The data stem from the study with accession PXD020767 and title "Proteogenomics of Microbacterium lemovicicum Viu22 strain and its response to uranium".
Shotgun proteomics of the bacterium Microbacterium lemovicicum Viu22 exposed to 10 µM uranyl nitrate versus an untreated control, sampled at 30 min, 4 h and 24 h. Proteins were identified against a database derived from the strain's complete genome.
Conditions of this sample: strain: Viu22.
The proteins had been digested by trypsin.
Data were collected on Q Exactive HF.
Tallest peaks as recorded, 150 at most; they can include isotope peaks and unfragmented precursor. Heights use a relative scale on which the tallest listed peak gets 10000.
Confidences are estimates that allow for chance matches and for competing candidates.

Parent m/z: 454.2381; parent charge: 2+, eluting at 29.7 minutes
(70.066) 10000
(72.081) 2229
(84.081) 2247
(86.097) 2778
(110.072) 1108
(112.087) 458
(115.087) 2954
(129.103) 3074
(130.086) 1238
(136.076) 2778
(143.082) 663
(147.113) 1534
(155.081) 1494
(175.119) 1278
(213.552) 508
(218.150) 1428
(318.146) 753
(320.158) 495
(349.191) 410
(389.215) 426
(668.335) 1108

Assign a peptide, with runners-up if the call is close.
AAPGYVMAK
How sure: 99%
Lower-ranked matches: none found

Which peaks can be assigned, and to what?
immonium P (70.066) | immonium V (72.081) | immonium K-NH3 (84.081) | a2 (115.087) | y1-H2O (129.103) | y1-NH3 (130.086) | immonium Y (136.076) | b2 (143.082) | y1 (147.113) | internal-PG (155.081) | y2 (218.150) | internal-PGY (318.146) | internal-GYV (320.158) | y3 (349.191)

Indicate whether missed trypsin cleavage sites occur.
None present.